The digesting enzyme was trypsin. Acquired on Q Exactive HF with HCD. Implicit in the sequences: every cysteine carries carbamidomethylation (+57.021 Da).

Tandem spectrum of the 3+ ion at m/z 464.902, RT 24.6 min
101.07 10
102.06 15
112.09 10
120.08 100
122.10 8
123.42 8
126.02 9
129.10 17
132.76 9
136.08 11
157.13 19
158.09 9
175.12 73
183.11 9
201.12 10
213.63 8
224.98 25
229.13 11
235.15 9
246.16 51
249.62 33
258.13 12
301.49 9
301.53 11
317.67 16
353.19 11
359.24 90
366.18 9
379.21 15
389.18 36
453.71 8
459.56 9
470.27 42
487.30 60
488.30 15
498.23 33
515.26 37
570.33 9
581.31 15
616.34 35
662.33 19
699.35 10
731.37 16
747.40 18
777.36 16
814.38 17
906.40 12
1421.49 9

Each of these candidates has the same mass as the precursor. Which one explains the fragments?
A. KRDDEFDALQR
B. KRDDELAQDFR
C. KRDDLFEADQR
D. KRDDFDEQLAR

Answer: D
Matched b and y ion counts: 6 for A, 3 for B, 3 for C and 13 for D.

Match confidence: 0.99
Fragment ions: 101.07: Q immonium, 102.06: E immonium, 112.09: R-NH3 immonium, 120.08: F immonium, 158.09: y1-NH3, 175.12: y1, 229.13: y2-NH3, 246.16: y2, 249.62: b4-NH3 2+, 258.13: b4 2+, 359.24: y3, 389.18: b6 2+, 453.71: b7 2+, 470.27: y4-NH3, 487.30: y4, 498.23: b4-NH3, 515.26: b4, 616.34: y5, 662.33: b5, 731.37: y6, 777.36: b6, 906.40: b7